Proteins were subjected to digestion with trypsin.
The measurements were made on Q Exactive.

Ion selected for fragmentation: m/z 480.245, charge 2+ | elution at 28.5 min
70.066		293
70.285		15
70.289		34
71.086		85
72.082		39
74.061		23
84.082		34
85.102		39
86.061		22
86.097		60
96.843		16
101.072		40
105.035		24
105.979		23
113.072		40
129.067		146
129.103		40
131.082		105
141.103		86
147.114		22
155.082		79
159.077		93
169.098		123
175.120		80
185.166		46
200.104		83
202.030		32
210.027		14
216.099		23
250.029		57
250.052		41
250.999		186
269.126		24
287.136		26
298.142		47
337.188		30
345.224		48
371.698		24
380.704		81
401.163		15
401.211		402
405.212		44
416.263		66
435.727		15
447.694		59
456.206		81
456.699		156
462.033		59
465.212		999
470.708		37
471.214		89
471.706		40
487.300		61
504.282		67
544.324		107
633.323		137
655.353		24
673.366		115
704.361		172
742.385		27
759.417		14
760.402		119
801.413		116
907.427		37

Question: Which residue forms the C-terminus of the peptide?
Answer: It is arginine (R).

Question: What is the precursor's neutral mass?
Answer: Result 958.475 Da; calc: (m/z − 1.00728) × 2.

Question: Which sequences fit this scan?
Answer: GTPAEVTER (near certain)

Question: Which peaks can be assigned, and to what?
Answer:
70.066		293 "immonium P"
70.285		15 "?"
70.289		34 "?"
71.086		85 "?"
72.082		39 "immonium V"
74.061		23 "immonium T"
84.082		34 "?"
85.102		39 "?"
86.061		22 "?"
86.097		60 "?"
96.843		16 "?"
101.072		40 "?"
105.035		24 "?"
105.979		23 "?"
113.072		40 "?"
129.067		146 "?"
129.103		40 "?"
131.082		105 "a2"
141.103		86 "?"
147.114		22 "?"
155.082		79 "?"
159.077		93 "b2"
169.098		123 "?"
175.120		80 "y1"
185.166		46 "?"
200.104		83 "?"
202.030		32 "?"
210.027		14 "?"
216.099		23 "?"
250.029		57 "?"
250.052		41 "?"
250.999		186 "?"
269.126		24 "?"
287.136		26 "y2-NH3"
298.142		47 "PAE internal"
337.188		30 "?"
345.224		48 "?"
371.698		24 "?"
380.704		81 "?"
401.163		15 "?"
401.211		402 "y7(2+)"
405.212		44 "y3"
416.263		66 "?"
435.727		15 "?"
447.694		59 "?"
456.206		81 "b5"
456.699		156 "?"
462.033		59 "?"
465.212		999 "?"
470.708		37 "?"
471.214		89 "?"
471.706		40 "?"
487.300		61 "?"
504.282		67 "y4"
544.324		107 "?"
633.323		137 "y5"
655.353		24 "?"
673.366		115 "?"
704.361		172 "y6"
742.385		27 "?"
759.417		14 "?"
760.402		119 "?"
801.413		116 "y7"
907.427		37 "?"